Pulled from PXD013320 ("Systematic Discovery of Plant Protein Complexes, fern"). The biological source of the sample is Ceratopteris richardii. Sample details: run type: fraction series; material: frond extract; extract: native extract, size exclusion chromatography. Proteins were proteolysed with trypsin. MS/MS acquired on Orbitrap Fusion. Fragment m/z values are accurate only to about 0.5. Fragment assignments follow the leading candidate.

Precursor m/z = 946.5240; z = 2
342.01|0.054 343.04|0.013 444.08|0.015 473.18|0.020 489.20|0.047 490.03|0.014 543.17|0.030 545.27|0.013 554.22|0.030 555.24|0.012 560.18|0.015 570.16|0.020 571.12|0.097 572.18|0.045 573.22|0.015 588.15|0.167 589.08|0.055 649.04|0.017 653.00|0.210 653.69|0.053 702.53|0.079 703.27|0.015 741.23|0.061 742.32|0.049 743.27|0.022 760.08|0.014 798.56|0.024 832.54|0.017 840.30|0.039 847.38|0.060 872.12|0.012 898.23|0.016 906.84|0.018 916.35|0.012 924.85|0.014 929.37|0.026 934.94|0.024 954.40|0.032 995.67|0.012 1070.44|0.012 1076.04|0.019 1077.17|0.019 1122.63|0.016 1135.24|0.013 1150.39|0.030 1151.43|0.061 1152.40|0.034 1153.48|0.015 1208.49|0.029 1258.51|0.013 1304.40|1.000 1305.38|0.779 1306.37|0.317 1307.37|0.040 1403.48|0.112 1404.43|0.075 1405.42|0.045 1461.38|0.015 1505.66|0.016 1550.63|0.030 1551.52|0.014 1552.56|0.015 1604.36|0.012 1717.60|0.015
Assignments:
mz,ion
741.23,y6
840.30,y7
954.40,y8
1150.39,y10
1304.40,y12
653.00,y12(2+)
1403.48,y13
1550.63,y14
342.01,b3
489.20,b4
588.15,b5
1151.43,b11
570.16,b5-H2O
571.12,b5-NH3
490.03,b4 M+1
572.18,b5-NH3 M+1
589.08,b5 M+1
1152.40,b11 M+1
1305.38,y12 M+1
1404.43,y13 M+1
1551.52,y14 M+1
Putative IDs:
* NNLFVPGPVNVPEQVLR | 0.99
PTMs: none
Formula: C86H138N24O24
Mass error: +1.0 ppm
Intensity explained: 70%
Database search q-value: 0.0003
Protein's organism: Ceratopteris richardii
Precursor neutral mass: 1891.033 Da
Stretches of unproven order: N1-L3, P6-G7, P8-V9, P12-R17